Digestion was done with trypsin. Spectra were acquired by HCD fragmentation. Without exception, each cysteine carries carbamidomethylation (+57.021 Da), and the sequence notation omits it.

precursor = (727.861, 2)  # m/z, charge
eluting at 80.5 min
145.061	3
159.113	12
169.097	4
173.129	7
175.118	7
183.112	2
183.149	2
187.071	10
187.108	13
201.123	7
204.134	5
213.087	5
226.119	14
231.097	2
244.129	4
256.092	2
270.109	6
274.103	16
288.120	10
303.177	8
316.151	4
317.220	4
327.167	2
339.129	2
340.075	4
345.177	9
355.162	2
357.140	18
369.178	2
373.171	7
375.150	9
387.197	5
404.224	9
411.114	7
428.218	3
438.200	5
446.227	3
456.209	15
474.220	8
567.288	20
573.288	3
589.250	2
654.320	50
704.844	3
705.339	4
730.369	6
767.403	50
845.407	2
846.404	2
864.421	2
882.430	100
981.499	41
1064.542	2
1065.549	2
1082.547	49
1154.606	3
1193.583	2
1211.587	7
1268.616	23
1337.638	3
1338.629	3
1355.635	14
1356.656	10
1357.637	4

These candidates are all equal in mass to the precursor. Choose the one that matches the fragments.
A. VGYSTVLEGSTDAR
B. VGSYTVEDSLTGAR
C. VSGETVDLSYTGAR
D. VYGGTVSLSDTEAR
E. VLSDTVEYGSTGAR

Final answer: C, VSGETVDLSYTGAR. In terms of matched b and y ions, the counts are 2 for A, 6 for B, 17 for C, 2 for D and 4 for E.

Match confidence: near certain, 99%
Interpreted peaks: 145.061 = internal SG; 159.113 = a2; 169.097 = b2-H2O; 173.129 = internal TV-CO; 175.118 = y1; 183.112 = internal TV-H2O; 187.071 = internal GE; 187.108 = b2; 201.123 = internal TV; 213.087 = internal ET-H2O; 226.119 = b3-H2O; 231.097 = internal ET; 244.129 = b3; 256.092 = internal SGE-H2O; 270.109 = internal GET-H2O; 274.103 = internal SGE; 288.120 = internal GET; 303.177 = y3; 316.151 = internal TVD; 345.177 = a4; 355.162 = b4-H2O; 373.171 = b4; 375.150 = internal SGET; 387.197 = y4-NH3; 404.224 = y4; 446.227 = a5; 456.209 = b5-H2O; 474.220 = b5; 567.288 = y5; 573.288 = b6; 654.320 = y6; 767.403 = y7; 864.421 = y8-H2O; 882.430 = y8; 981.499 = y9; 1064.542 = y10-H2O; 1065.549 = y10-H2O 13C; 1082.547 = y10; 1193.583 = y11-H2O; 1211.587 = y11; 1268.616 = y12; 1337.638 = y13-H2O; 1355.635 = y13